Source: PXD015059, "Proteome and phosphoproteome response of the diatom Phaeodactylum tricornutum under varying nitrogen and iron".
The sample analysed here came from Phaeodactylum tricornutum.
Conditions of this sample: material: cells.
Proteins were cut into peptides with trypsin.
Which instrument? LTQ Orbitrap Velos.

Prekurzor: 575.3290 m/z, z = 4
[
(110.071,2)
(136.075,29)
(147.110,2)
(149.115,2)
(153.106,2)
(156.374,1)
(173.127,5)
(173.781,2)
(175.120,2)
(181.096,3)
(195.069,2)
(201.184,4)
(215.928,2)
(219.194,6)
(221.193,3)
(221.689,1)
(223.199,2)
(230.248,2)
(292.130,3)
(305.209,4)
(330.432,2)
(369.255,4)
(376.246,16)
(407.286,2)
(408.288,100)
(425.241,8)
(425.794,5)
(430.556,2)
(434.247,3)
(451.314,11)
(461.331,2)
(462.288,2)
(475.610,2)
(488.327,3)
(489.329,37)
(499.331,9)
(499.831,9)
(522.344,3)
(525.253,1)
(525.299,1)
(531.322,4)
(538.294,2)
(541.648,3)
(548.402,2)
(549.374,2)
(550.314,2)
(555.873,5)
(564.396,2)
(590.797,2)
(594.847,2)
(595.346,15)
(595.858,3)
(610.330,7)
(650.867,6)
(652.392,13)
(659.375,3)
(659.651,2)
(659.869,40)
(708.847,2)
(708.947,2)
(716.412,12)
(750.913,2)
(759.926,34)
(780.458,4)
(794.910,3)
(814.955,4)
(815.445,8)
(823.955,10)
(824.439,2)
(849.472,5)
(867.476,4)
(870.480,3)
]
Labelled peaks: y9^2+ at 659.869, b2 at 489.329, y11^2+ at 759.926, imm(Y) at 136.075, b1 at 376.246, y8^2+ at 595.346, b3 at 652.392, y10^2+ at 716.412, y1 at 451.314, y12^2+ at 823.955, y12-NH3^2+ at 815.445, y9-H2O^2+ at 650.867, b5-H2O at 849.472, tag ion at 305.209, b4 at 780.458, y7^2+ at 531.322, y12-H2O^2+ at 814.955, b5 at 867.476, y11-H2O^2+ at 750.913, a2 at 461.331
Hits:
#1 [iTRAQ8plex]-ALYQSIEQNRPSGVK[iTRAQ8plex] - 99%
Modifications: an iTRAQ 8-plex tag on the N-terminus and an iTRAQ 8-plex tag on K15
Molecular formula: C87[13C]14H168N28[15N]2O30
Theoretical neutral mass: 2297.2953 Da
Mass error: -3.7 ppm
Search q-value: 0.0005
Precursor neutral mass: 2297.287 Da